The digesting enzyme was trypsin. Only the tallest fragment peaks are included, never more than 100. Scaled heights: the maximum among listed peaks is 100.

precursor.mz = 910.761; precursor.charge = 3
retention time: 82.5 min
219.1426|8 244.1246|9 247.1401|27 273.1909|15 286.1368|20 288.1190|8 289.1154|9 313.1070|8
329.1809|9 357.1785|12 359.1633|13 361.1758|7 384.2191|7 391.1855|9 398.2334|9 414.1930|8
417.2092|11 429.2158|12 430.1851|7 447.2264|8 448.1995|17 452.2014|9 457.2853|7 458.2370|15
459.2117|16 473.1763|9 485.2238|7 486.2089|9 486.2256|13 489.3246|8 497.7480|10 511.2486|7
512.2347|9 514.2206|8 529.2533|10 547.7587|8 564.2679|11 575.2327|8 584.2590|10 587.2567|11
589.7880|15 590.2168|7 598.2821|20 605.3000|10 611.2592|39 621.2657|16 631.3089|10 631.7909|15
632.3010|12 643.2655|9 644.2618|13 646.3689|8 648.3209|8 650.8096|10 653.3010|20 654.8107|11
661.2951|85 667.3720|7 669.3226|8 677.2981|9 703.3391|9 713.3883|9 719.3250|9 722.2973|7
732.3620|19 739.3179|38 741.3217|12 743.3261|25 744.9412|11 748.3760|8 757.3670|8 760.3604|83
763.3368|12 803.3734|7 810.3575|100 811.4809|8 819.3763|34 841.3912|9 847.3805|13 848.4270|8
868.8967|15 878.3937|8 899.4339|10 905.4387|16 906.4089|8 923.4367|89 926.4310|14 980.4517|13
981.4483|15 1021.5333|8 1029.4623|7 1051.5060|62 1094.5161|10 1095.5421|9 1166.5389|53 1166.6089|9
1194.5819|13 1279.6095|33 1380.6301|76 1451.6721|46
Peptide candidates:
1) VFGGNDAVYGLTEGAIDGAIAQYGEDK (prob. 0.99)
Elemental formula: C120H180N30O43 | Share of listed intensity explained: 60% | Bond coverage: 17 of 26 | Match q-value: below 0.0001 | Observed mass: 2729.261 Da | Order not fixed by the main ion series: V1-F2, G3-A7, E13-G14, A19-I20, E25-K27
What each peak is: y2-H2O = 244.1246 | b2 = 247.1401 | int DAV = 286.1368 | int TEG = 288.1190 | int GAID = 357.1785 | y3 = 391.1855 | y4-H2O = 430.1851 | y4 = 448.1995 | y9 2+ = 497.7480 | y5 = 611.2592 | y12-H2O 2+ = 631.3089 | y12-NH3 2+ = 631.7909 | b7-NH3 = 644.2618 | b7 = 661.2951 | y6-NH3 = 722.2973 | a8 = 732.3620 | y6 = 739.3179 | b8-NH3 = 743.3261 | b8 = 760.3604 | y7 = 810.3575 | y16 2+ = 819.3763 | y8-H2O = 905.4387 | b9-NH3 = 906.4089 | b9 = 923.4367 | b10 = 980.4517 | b10 isotope = 981.4483 | y10 = 1051.5060 | y11 = 1166.5389 | b12 = 1194.5819 | y12 = 1279.6095 | b14 = 1380.6301 | b15 = 1451.6721